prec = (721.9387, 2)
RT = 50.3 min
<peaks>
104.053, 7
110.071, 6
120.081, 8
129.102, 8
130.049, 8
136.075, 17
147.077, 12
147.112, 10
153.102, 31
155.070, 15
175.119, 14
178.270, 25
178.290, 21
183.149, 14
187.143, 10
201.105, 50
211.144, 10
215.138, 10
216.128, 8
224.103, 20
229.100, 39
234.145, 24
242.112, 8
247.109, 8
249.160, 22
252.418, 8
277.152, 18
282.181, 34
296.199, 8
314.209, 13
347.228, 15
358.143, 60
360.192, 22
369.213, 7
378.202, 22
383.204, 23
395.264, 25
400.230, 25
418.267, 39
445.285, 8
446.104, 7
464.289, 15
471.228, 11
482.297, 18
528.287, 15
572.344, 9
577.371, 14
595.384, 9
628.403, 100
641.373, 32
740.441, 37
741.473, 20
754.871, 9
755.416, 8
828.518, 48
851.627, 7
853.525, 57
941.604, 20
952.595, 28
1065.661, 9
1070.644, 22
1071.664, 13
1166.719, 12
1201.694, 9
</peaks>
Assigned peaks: {"175.119": "y1", "400.230": "y3", "528.287": "y4", "641.373": "y5", "740.441": "y6", "853.525": "y7", "952.595": "y8", "1166.719": "y10", "277.152": "b2", "378.202": "b3", "383.204": "y3-NH3", "360.192": "b3-H2O", "572.344": "b5-H2O", "249.160": "a2", "296.199": "int(TLV-H2O)", "314.209": "int(TLV)", "136.075": "immonium Y"}
Putative peptide: LYTLVLVLQPQR (prob. 99%)
Calculated mass: 1441.8657 Da
Matched intensity: 30%
Source protein: Oxidized purine nucleoside triphosphate hydrolase (NUDT1, P36639)
Precursor neutral mass: 1441.863 Da
Order not shown by the fragments: L1-Y2, P10-Q11
Likely co-fragmented peptide: GSPMEISLPIALSK (2+, m/z 721.90): y1 147.112, y2 234.145, b3 242.112, y3 347.228, y4 418.267, y6 628.403, y8 828.518, y9 941.604, y10 1070.644

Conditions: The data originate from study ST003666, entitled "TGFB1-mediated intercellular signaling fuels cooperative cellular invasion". Sample source (organism): Homo sapiens. The sample: material: conditioned medium; strain: follower subpopulation. The proteins underwent trypsin digestion. Data were collected with HCD fragmentation on Thermo Orbitrap Fusion Lumos Tribrid.